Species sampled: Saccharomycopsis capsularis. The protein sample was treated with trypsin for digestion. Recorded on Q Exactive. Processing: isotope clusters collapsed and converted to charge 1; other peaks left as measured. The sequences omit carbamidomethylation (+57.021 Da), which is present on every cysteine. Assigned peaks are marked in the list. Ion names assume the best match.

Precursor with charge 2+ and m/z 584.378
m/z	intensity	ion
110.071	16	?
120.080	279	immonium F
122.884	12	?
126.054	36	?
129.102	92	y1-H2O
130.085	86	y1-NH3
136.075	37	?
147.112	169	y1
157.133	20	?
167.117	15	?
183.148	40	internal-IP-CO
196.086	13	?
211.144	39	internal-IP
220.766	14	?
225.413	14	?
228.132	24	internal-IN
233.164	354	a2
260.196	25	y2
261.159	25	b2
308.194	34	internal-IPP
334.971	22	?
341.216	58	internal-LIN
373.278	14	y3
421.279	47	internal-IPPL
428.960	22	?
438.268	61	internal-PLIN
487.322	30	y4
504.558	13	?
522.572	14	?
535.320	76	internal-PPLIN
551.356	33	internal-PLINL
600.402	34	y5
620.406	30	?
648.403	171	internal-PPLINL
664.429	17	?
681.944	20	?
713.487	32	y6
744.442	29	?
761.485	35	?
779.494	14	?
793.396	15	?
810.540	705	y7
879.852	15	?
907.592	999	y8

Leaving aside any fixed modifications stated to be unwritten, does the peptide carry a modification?
Nope.

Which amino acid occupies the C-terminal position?
Residue: lysine (K).

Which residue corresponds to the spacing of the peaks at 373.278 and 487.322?
Gap of 114.044 observed, consistent with residue mass 114.043 for asparagine (N).

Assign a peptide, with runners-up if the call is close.
FIPPLINLLK [99%]

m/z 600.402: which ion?
The signal at m/z 600.402 corresponds to y5, namely the last 5 residues (INLLK), charge 1+.

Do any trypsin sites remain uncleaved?
The peptide contains none.

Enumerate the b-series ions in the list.
b2.